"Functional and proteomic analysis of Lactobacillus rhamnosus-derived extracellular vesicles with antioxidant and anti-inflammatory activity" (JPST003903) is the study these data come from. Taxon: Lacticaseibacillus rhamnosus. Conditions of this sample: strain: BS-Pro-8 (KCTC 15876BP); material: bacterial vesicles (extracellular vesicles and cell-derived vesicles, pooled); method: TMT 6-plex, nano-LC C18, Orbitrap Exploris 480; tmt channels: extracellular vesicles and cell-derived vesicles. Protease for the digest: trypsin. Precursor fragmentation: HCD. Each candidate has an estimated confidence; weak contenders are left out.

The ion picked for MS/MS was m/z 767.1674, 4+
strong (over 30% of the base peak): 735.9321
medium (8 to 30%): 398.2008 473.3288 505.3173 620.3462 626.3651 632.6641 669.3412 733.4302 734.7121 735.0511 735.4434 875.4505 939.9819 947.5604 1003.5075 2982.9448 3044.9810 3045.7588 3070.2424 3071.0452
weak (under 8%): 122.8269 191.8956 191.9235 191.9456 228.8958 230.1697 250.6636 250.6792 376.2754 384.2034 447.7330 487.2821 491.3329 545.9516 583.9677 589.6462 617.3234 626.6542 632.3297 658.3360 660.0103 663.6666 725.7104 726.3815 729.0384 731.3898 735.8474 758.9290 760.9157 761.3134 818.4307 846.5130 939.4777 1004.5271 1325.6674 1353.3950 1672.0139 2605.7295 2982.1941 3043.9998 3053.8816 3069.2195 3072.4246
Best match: [TMT6plex]-ANNEHVK[TMT6plex]PGDDNQQITLIDEK[TMT6plex], probability 0.99
Mods: a TMT 6/10/11-plex tag on the N-terminus, a TMT 6/10/11-plex tag on K7 and a TMT 6/10/11-plex tag on K21; Molecular formula: C123[13C]12H220N33[15N]3O44; Monoisotopic mass: 3064.6398 Da; Matched intensity: 36%; Backbone bonds with an ion: 15 of 20; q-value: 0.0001; Protein's organism: Lacticaseibacillus rhamnosus; Neutral mass: 3064.640 Da; Order not shown by the fragments: A1-E4, P8-D10
Assignments:
  376.2754 y1
  505.3173 y2
  620.3462 y3
  733.4302 y4
  846.5130 y5
  947.5604 y6
  658.3360 b4
  398.2008 b5^2+
  447.7330 b6^2+
  626.3651 b7^2+
  760.9157 b10^2+
  818.4307 b11^2+
  545.9516 b11^3+
  875.4505 b12^2+
  583.9677 b12^3+
  939.4777 b13^2+
  626.6542 b13^3+
  1003.5075 b14^2+
  669.3412 b14^3+
  230.1697 cleaved tag
  939.9819 b13^2+ 13C